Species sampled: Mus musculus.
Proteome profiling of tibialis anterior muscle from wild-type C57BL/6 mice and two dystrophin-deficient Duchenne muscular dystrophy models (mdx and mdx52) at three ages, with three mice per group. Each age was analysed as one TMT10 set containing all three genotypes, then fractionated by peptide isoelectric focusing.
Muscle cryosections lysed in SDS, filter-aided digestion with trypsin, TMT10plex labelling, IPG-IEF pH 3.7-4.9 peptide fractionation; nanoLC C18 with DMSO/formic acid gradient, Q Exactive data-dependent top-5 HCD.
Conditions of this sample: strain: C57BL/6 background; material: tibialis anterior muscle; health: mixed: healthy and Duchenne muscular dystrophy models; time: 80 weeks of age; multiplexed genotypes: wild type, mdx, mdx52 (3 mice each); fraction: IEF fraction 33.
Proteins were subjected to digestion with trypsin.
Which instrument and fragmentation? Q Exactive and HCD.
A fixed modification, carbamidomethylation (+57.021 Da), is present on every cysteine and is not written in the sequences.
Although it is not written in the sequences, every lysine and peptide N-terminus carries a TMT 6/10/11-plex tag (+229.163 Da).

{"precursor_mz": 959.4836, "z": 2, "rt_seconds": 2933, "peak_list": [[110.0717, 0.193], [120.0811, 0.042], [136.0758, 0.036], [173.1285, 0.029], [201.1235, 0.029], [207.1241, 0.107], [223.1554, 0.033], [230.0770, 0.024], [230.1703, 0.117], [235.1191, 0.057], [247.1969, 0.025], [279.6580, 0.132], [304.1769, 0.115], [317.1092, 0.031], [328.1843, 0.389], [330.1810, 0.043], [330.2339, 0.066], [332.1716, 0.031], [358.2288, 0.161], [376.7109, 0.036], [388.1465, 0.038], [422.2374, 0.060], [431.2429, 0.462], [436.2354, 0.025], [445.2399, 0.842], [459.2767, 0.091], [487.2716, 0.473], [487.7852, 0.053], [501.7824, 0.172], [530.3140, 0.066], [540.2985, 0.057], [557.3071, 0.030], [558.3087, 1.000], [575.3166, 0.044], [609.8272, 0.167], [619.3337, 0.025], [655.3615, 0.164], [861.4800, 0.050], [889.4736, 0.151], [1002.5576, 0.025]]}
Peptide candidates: {"QEAPPHIFSISDNAY": 0.99}
Mods: only the fixed ones | Error: +2.9 ppm | Matched intensity: 60% | Cleavages seen: 7 of 14 | Residues the ladder does not order: P5-H6, S9-Y15
Peak identities:
m/z 110.0717: imm. H
m/z 120.0811: imm. F
m/z 136.0758: imm. Y
m/z 173.1285: SI-CO internal
m/z 201.1235: SI internal
m/z 207.1241: PH-CO internal
m/z 230.0770: DN internal
m/z 230.1703: cleaved tag
m/z 235.1191: PH internal
m/z 317.1092: SDN internal
m/z 330.2339: a1
m/z 332.1716: PPH internal
m/z 358.2288: b1
m/z 388.1465: SDNA internal
m/z 459.2767: a2
m/z 487.2716: b2
m/z 501.7824: b7++
m/z 530.3140: a3
m/z 540.2985: b3-H2O
m/z 558.3087: b3
m/z 575.3166: b8++
m/z 609.8272: b9-H2O++
m/z 655.3615: b4
m/z 861.4800: a6
m/z 889.4736: b6
m/z 1002.5576: b7